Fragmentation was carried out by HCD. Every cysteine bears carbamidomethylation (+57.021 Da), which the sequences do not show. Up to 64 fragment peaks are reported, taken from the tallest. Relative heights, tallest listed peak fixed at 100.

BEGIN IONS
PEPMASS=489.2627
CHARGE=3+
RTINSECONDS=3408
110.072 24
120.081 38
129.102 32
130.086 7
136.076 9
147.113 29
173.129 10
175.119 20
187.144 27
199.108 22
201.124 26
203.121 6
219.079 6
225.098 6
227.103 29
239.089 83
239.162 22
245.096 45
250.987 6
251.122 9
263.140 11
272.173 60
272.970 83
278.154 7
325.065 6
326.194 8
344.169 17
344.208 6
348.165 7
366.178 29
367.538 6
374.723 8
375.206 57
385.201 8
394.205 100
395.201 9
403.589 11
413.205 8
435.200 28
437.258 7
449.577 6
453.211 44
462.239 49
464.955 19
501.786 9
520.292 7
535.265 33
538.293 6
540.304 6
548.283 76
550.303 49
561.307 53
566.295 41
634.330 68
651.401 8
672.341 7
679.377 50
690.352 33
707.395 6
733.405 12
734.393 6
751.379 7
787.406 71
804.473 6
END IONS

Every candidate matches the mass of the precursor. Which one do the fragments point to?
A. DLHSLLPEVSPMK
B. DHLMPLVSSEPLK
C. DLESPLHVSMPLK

A

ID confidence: high, 99%
Annotated peaks:
* 147.113 = y1
* 278.154 = y2
* 375.206 = y3
* 462.239 = y4
* 561.307 = y5
* 690.352 = y6
* 787.406 = y7
* 394.205 = y7++
* 367.538 = y10+++
* 366.178 = b3
* 453.211 = b4
* 566.295 = b5
* 679.377 = b6
* 129.102 = y1-H2O
* 130.086 = y1-NH3
* 672.341 = y6-H2O
* 385.201 = y7-H2O++
* 348.165 = b3-H2O
* 435.200 = b4-H2O
* 548.283 = b5-H2O
* 201.124 = a2
* 199.108 = int. PE-CO
* 225.098 = int. HS
* 227.103 = int. PE
* 413.205 = int. PEVS
* 110.072 = imm. H